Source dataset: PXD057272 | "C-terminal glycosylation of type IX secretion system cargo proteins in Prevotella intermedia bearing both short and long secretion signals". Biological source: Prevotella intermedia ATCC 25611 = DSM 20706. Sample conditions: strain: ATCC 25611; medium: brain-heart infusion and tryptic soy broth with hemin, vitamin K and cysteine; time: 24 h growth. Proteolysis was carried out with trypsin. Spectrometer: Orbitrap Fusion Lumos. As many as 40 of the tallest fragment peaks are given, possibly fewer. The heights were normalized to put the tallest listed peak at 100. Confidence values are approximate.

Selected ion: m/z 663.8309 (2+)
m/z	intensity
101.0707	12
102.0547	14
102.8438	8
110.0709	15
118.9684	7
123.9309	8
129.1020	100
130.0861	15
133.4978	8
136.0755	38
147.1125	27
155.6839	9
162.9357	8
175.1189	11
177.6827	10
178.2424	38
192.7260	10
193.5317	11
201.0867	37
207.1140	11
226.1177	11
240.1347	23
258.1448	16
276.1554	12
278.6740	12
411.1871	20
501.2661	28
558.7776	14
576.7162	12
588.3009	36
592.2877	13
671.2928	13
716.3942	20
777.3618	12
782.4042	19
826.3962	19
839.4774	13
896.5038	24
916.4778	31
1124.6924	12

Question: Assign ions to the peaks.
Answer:
| m/z | ion |
|---|---|
| 101.0707 | imm(Q) |
| 102.0547 | imm(E) |
| 129.1020 | y1-H2O |
| 130.0861 | y1-NH3 |
| 147.1125 | y1 |
| 258.1448 | y2-H2O |
| 276.1554 | y2 |
| 411.1871 | b4 |
| 501.2661 | y4 |
| 558.7776 | y10²⁺ |
| 588.3009 | y5 |
| 716.3942 | y6 |
| 826.3962 | b8 |
| 916.4778 | y8 |

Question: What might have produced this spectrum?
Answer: (pyro)-QVAEAEKSPQEK (very high, 99%)

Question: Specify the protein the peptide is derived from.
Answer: TPR domain protein (PIOMA14_I_1740, A0A0S3UL52), residues 270 to 281.

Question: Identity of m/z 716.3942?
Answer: That's y6 at m/z 716.3942, in other words the last 6 residues (KSPQEK), charge 1+.

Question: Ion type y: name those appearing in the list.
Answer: y1, y2, y4, y5, y6, y8 and y10.

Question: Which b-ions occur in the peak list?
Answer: b4 and b8.